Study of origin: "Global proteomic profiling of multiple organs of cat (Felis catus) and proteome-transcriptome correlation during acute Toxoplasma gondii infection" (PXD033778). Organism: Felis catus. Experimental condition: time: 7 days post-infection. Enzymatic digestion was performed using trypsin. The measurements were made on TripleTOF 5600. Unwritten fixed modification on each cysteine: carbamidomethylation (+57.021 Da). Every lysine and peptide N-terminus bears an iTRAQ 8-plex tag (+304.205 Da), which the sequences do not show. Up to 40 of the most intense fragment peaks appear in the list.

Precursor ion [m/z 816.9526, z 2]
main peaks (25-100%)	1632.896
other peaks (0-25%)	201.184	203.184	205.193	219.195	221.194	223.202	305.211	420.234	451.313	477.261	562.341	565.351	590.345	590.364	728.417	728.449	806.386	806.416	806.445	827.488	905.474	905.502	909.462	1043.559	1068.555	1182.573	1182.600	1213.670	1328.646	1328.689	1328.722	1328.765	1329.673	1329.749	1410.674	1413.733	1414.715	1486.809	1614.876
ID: DGLTDVYNK (secure, 99%)
PTMs: only the fixed ones
Monoisotopic mass: 1631.8980 Da
Explained intensity: 62%
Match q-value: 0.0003
Protein's organism: Felis catus
Observed mass: 1631.891 Da
Residues whose order the peaks leave open: T4-D5
What each peak is: 1632.896 precursor, 420.234 b1, 806.416 b5, 1213.670 y8, 827.488 y4, 451.313 y1, 905.502 b6, 565.351 y2, 728.417 y3, 477.261 b2, 590.345 b3, 1182.600 b8, 562.341 a3, 305.211 cleaved tag, 1068.555 b7, 1043.559 y6